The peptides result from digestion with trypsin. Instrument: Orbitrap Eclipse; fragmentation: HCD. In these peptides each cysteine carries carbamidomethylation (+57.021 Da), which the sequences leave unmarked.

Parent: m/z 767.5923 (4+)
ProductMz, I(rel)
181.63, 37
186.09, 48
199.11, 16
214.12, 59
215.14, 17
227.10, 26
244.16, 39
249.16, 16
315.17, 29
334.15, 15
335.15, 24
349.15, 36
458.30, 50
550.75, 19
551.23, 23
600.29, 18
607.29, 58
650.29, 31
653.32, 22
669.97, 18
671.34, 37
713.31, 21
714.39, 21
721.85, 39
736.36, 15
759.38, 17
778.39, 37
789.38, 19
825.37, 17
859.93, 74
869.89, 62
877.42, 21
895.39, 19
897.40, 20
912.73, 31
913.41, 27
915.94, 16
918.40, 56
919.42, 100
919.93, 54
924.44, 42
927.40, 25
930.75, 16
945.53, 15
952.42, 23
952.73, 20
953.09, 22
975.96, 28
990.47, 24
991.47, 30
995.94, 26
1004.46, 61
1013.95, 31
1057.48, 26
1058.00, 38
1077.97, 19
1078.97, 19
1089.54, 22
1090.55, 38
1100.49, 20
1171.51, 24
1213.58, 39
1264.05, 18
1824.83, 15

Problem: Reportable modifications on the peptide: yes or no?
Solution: Yes, the peptide is modified: oxidation on M9.

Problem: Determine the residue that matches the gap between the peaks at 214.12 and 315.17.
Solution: Measured gap 101.05 versus residue mass 101.05: a match to threonine (T).

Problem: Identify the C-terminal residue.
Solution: Lysine, K.

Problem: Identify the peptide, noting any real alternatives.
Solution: {"VNTPEWDAM(+15.99)CEYLTNHVNYLESTHK": 0.99}

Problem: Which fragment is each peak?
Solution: 214.12 is b2, 315.17 is b3, 669.97 is y16^3, 671.34 is y11^2, 714.39 is y6, 721.85 is y12^2, 778.39 is y13^2, 859.93 is y14^2, 895.39 is b8-18, 913.41 is b8, 915.94 is y15-17^2, 918.40 is y22^3, 924.44 is y15^2, 991.47 is y8, 995.94 is y16-17^2, 1004.46 is y16^2, 1077.97 is y17^2, 1090.55 is y9, 1264.05 is y20^2

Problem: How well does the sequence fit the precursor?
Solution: The expected m/z is 767.5945, making the error -2.8 ppm.

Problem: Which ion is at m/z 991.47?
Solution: At m/z 991.47 the ion is y8, which denotes the last 8 residues (NYLESTHK), charge 1+.

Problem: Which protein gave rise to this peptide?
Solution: Alpha-1,2-mannosyltransferase MNN5 (MNN5, P46982), residues 555 to 579.

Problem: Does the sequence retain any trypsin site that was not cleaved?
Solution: Zero missed sites.